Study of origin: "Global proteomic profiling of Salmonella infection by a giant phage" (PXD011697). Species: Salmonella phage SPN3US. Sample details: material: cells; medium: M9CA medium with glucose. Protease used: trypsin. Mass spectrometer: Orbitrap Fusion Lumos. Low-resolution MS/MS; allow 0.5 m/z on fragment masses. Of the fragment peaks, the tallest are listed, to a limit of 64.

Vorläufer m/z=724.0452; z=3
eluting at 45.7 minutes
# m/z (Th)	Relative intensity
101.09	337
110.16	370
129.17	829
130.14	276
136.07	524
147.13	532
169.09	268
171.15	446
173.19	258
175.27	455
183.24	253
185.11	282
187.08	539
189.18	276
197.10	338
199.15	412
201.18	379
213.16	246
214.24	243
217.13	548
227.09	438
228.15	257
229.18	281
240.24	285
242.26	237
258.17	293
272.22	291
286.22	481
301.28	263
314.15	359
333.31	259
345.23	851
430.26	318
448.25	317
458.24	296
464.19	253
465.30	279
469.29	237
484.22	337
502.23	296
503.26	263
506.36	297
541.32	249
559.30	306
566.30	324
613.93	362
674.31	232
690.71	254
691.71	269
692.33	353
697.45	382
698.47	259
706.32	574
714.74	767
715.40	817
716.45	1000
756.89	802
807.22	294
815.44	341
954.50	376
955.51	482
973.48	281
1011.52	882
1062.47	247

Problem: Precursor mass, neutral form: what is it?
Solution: A neutral mass of 2169.114 Da follows from (m/z − 1.00728) × 3.

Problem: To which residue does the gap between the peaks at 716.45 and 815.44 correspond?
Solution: With a residue mass of 99.07, valine (V) matches the gap of 98.99.

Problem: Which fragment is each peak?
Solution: 147.13 y1 | 716.45 y6 | 815.44 y7 | 1011.52 y9 | 506.36 y9^2+ | 756.89 y14^2+ | 217.13 b2 | 345.23 b3 | 173.19 b3^2+ | 458.24 b4 | 129.17 y1-18 | 199.15 b2-18 | 954.50 b9-17 | 189.18 y3^2+ or a2

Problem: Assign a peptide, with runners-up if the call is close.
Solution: {"SEQIVTPESSTPVVPNKETK": "almost certain"}

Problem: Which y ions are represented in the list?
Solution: y1, y6, y7, y9 and y14.

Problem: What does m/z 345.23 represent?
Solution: m/z 345.23 is identified as b3, representing the first 3 residues (SEQ), charge 1+.